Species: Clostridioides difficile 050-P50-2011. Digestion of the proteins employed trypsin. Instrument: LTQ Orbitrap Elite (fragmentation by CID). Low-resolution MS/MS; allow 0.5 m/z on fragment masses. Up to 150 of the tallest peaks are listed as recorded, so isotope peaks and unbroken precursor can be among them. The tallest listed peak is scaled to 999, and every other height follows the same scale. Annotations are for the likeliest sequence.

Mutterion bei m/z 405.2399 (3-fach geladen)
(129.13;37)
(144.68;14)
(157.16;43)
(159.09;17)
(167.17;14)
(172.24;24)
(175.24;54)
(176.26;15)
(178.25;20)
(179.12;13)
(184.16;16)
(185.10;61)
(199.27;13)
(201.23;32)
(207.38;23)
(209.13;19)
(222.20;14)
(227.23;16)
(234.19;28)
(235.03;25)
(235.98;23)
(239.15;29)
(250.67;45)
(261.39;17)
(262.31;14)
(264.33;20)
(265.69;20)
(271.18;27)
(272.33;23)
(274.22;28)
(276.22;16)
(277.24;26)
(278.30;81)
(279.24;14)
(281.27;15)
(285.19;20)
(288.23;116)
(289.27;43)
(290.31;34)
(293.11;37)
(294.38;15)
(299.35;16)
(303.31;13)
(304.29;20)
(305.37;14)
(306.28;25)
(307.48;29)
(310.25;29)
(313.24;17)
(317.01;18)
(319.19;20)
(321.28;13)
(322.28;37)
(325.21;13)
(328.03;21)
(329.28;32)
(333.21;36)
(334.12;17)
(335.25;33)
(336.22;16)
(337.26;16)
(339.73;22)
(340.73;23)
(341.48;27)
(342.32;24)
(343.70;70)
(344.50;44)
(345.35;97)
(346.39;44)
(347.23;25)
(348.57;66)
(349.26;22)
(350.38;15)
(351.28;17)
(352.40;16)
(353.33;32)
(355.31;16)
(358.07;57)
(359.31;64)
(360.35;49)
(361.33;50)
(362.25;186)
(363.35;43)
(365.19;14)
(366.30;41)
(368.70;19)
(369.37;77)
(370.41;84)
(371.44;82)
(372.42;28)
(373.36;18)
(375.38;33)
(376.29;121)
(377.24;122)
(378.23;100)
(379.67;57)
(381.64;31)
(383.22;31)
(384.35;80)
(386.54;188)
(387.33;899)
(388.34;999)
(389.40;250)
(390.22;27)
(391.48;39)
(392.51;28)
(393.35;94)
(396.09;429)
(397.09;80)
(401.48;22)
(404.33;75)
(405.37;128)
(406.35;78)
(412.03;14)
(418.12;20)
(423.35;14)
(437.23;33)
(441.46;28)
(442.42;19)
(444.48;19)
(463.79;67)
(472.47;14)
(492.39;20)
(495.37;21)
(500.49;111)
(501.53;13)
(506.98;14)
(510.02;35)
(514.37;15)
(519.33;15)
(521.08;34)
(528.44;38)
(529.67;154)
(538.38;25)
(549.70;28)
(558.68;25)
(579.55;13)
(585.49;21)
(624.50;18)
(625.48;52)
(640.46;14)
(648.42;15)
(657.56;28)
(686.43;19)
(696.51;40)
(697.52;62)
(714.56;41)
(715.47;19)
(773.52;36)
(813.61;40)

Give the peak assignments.
288.23: y2 +IR | 500.49: y4 +VL | 773.52: y6 +SW | 387.33: y6++ | 529.67: y9++ +NAV | 501.53: y4 isotope

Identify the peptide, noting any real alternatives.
{"GVNAVSWVLIR": 0.99}

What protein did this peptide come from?
Magnesium-transporting ATPase, P-type 1 (mgtA_1, A0AAX3GZ15), residues 278 to 288; number of other genes with the same peptide: 2.

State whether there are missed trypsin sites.
Zero.